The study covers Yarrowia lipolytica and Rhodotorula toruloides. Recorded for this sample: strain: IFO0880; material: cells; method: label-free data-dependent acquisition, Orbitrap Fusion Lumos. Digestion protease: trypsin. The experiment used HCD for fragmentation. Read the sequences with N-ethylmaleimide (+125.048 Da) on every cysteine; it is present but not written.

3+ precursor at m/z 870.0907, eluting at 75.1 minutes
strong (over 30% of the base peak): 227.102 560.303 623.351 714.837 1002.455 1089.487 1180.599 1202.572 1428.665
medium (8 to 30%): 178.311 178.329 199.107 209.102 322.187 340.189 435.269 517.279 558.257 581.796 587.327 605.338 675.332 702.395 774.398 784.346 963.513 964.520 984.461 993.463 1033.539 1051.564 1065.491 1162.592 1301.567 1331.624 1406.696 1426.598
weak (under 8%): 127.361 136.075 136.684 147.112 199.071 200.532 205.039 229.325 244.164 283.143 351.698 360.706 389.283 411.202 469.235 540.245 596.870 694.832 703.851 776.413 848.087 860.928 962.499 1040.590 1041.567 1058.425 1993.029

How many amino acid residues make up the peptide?
23 residues in total.

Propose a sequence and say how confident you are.
- AHLLSTPPFSEPEISCVDPSTQK (0.99)

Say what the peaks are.
y1+ at 147.11; internal TP at 199.11; b2+ at 209.10; internal EP at 227.10; b3+ at 322.19; internal PEI at 340.19; b7-H2O++ at 351.70; b7++ at 360.71; b4+ at 435.27; b10-H2O++ at 517.28; internal PPFSE at 558.26; y5+ at 560.30; b11-H2O++ at 581.80; b6-H2O+ at 605.34; b6+ at 623.35; y6+ at 675.33; b7-H2O+ at 702.40; b13++ at 703.85; y12++ at 714.84; y7+ at 774.40; b9+ at 964.52; y17++ at 993.46; y8+ at 1002.46; b10-H2O+ at 1033.54; b10+ at 1051.56; y9+ at 1089.49; b11-H2O+ at 1162.59; b11+ at 1180.60; y10+ at 1202.57; y11+ at 1331.62; b13+ at 1406.70; y12+ at 1428.67